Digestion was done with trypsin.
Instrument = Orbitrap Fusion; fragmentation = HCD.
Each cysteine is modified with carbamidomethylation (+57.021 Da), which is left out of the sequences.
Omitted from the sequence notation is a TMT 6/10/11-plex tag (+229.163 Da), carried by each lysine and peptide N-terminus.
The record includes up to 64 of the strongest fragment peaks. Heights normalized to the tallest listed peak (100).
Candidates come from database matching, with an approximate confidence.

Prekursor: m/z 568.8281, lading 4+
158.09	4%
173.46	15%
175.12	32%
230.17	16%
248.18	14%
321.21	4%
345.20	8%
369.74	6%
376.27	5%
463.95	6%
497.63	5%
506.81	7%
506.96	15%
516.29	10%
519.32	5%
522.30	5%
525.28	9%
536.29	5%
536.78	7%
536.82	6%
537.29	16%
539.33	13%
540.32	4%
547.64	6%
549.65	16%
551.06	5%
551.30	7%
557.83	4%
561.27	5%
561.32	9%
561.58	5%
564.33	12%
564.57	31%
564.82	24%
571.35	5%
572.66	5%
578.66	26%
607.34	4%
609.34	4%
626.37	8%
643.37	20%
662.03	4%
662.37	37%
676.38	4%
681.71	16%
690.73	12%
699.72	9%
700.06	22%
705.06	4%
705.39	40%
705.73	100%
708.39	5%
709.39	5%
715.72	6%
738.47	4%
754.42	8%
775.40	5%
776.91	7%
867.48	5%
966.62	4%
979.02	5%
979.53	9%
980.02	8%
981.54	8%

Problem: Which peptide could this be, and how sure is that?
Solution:
1. DSEKNKEQSPPGLR (high)

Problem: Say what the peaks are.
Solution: b(12)+++ at 662.37, y(1) at 175.12, parent-NH3++++ at 564.57, b(9)+++ at 578.66, parent-NH3++++ 13C at 564.82, b(13)+++ at 700.06, tag ion at 230.17, b(8)+++ at 549.65, b(7)+++ at 506.96, y(5) at 539.33, parent-H2O++++ at 564.33, y(6) at 626.37, b(1) at 345.20, y(7) at 754.42, b(6)+++ at 463.95, b(9)++ at 867.48, b(3) at 561.27, y(11)+++ at 571.35, y(5)-NH3 at 522.30, y(1)-NH3 at 158.09, y(6)-NH3 at 609.34

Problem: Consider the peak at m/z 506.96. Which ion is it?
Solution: m/z 506.96 is assigned as b(7)+++, that is, the first 7 residues (DSEKNKE), charge 3+.